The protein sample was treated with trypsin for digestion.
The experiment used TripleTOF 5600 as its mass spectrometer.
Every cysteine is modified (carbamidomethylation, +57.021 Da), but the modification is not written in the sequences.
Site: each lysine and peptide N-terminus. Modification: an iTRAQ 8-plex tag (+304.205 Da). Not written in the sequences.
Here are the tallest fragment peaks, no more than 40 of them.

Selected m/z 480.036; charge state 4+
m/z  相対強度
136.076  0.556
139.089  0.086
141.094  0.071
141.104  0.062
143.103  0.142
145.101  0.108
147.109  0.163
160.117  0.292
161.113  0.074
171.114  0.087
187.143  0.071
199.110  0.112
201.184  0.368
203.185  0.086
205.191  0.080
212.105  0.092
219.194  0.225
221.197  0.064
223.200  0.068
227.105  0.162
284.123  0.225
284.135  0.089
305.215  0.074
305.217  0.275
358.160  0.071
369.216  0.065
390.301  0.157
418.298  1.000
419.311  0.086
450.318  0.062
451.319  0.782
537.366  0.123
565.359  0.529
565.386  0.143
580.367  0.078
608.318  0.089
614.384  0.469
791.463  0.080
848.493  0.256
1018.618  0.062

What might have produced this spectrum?
IFPEGLGATIYK (secure)

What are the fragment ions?
418.298 (b1), 451.319 (y1), 136.076 (imm Y), 614.384 (y2), 284.123 (internal PEG), 227.105 (internal PE), 390.301 (a1), 199.110 (internal PE-CO), 171.114 (internal GL), 791.463 (b4), 305.215 (cleaved tag)